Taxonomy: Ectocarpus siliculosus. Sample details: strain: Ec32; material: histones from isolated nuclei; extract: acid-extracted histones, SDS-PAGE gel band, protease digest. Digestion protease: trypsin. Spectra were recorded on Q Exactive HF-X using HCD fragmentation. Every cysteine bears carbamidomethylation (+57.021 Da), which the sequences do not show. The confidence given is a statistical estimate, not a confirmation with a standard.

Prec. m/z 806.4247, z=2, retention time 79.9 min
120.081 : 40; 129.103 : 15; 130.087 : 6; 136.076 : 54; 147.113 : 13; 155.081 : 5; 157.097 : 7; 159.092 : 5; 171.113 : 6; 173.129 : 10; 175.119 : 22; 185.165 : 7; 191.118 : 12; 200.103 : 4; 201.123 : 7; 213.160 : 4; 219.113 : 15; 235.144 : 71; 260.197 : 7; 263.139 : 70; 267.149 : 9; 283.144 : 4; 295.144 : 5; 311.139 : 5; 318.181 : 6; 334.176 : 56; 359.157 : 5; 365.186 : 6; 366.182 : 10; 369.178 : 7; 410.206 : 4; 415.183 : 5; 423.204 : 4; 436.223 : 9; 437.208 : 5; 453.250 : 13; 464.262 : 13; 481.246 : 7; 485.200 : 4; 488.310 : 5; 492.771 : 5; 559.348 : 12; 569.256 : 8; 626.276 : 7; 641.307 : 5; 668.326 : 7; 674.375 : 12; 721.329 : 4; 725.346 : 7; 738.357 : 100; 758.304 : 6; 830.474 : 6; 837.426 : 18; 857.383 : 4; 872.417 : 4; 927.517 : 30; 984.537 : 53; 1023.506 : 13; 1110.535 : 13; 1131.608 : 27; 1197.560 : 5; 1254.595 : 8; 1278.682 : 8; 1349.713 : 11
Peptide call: YVAFFGPGVDAEVIK - high, 99%
Theoretical neutral mass: 1610.8344 Da
Precursor mass error: +0.2 ppm
Share of listed intensity explained: 68%
Bonds covered: 10 of 14
Organism: Ectocarpus siliculosus
Order not shown by the fragments: Y1-V2, P7-V9, E12-V13
Peak labels:
a2: 235.144
b2: 263.139
b3: 334.176
imm. Y: 136.076
y10: 984.537
imm. F: 120.081
y9: 927.517
y11: 1131.608
internal AF: 219.113
y1-H2O: 129.103
y9^2: 464.262
a4: 453.250
y1: 147.113
y5: 559.348
y6: 674.375
internal AF-CO: 191.118
y13: 1349.713
internal AFF: 366.182
internal FF-CO: 267.149
y12: 1278.682
internal PGVDAE: 569.256
b4: 481.246
y2: 260.197
internal PGVD: 369.178
internal VI-CO: 185.165
internal VAF: 318.181
y1-NH3: 130.087
internal VA: 171.113
internal GP: 155.081
y10^2: 492.771
y4: 488.310
internal VDAE: 415.183
internal FF: 295.144
internal VI: 213.160
internal AFFG: 423.204
Another precursor seems to contribute: VGSDGSSWVPGFFDR, charge 2, m/z 806.87; its peaks: b2 157.097, y1 175.119, b4 359.157, y5 641.307, y6 738.357, y7 837.426, y8 1023.506, y9 1110.535, y11 1254.595